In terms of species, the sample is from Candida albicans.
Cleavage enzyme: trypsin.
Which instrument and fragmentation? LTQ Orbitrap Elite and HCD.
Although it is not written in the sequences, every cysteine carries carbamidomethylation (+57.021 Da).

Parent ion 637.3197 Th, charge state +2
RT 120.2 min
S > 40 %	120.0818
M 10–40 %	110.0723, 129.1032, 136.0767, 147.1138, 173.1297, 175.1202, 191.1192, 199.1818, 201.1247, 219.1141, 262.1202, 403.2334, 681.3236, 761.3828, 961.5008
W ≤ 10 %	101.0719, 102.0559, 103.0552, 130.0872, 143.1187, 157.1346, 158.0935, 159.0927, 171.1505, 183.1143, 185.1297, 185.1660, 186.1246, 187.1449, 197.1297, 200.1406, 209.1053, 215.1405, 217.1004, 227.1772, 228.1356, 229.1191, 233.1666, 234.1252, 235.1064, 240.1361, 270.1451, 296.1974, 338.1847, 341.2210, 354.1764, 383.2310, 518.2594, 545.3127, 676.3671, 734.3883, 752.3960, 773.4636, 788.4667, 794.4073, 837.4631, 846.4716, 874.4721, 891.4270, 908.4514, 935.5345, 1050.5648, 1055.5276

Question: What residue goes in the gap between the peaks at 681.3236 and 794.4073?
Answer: The peaks are 113.0837 apart, matching leucine or isoleucine (L/I) with residue mass 113.0841.

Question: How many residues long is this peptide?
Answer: 10 residues long.

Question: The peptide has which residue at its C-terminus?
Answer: Arginine, i.e. R.

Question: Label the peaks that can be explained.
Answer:
* 175.1202 = y1 +R
* 403.2334 = y3 +ID
* 518.2594 = y4 +D
* 681.3236 = y5 +Y
* 794.4073 = y6 +I
* 908.4514 = y7 +N
* 1055.5276 = y8 +F
* 219.1141 = b2 +FA
* 158.0935 = y1-17
* 891.4270 = y7-17
* 191.1192 = a2
* 338.1847 = a3
* 200.1406 = int(NI-28)
* 201.1247 = int(DI-28)
* 228.1356 = int(NI)
* 229.1191 = int(DI)
* 234.1252 = int(FN-28)
* 262.1202 = int(FN)
* 120.0818 = imm(F)
* 136.0767 = imm(Y)

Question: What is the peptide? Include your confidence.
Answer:
1) FAFNIYDIDR, 99%